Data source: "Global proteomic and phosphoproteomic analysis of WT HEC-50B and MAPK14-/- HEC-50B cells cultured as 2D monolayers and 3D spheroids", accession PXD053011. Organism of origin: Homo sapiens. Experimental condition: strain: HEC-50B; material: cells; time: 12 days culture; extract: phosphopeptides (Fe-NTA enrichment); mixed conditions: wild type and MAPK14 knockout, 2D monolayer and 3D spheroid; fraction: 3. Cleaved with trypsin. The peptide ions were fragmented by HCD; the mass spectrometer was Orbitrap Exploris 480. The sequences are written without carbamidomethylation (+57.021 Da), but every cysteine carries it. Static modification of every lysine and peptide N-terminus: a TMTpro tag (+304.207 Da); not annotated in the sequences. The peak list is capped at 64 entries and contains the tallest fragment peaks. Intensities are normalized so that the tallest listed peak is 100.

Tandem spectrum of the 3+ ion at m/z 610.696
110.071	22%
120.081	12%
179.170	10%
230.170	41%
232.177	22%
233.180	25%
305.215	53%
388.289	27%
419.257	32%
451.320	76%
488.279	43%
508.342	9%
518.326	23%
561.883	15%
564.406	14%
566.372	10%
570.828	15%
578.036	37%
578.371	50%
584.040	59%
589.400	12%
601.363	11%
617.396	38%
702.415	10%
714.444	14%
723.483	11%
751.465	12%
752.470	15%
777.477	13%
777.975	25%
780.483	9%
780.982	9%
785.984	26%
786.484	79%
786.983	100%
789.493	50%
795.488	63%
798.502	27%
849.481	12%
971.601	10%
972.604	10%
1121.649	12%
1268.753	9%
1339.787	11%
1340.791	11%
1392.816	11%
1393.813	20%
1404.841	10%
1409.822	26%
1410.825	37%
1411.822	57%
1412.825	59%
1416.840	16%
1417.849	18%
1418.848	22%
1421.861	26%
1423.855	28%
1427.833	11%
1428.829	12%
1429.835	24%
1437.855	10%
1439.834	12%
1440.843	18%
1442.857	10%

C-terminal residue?
Lysine (K).

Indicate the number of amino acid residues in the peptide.
Its length is 7 residues.

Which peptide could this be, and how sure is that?
NS[+79.9663]LTFKK [0.98]

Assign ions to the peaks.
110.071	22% [unknown]
120.081	12% [imm. F]
179.170	10% [unknown]
230.170	41% [unknown]
232.177	22% [unknown]
233.180	25% [unknown]
305.215	53% [tag ion]
388.289	27% [unknown]
419.257	32% [b1+]
451.320	76% [y1+]
488.279	43% [b2-H3PO4+]
508.342	9% [unknown]
518.326	23% [unknown]
561.883	15% [unknown]
564.406	14% [unknown]
566.372	10% [y4++]
570.828	15% [unknown]
578.036	37% [p-H3PO4+++]
578.371	50% [p-H3PO4+++ isotope]
584.040	59% [unknown]
589.400	12% [unknown]
601.363	11% [b3-H3PO4+]
617.396	38% [unknown]
702.415	10% [b4-H3PO4+]
714.444	14% [unknown]
723.483	11% [unknown]
751.465	12% [unknown]
752.470	15% [unknown]
777.477	13% [unknown]
777.975	25% [unknown]
780.483	9% [unknown]
780.982	9% [unknown]
785.984	26% [unknown]
786.484	79% [unknown]
786.983	100% [unknown]
789.493	50% [unknown]
795.488	63% [unknown]
798.502	27% [unknown]
849.481	12% [b5-H3PO4+]
971.601	10% [unknown]
972.604	10% [unknown]
1121.649	12% [unknown]
1268.753	9% [unknown]
1339.787	11% [unknown]
1340.791	11% [unknown]
1392.816	11% [unknown]
1393.813	20% [y6-H2O+]
1404.841	10% [unknown]
1409.822	26% [unknown]
1410.825	37% [unknown]
1411.822	57% [y6+]
1412.825	59% [y6+ isotope]
1416.840	16% [unknown]
1417.849	18% [unknown]
1418.848	22% [unknown]
1421.861	26% [unknown]
1423.855	28% [unknown]
1427.833	11% [unknown]
1428.829	12% [unknown]
1429.835	24% [unknown]
1437.855	10% [unknown]
1439.834	12% [unknown]
1440.843	18% [unknown]
1442.857	10% [unknown]

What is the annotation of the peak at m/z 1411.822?
The peak at m/z 1411.822 is y6+: the last 6 residues (SLTFKK), charge 1+.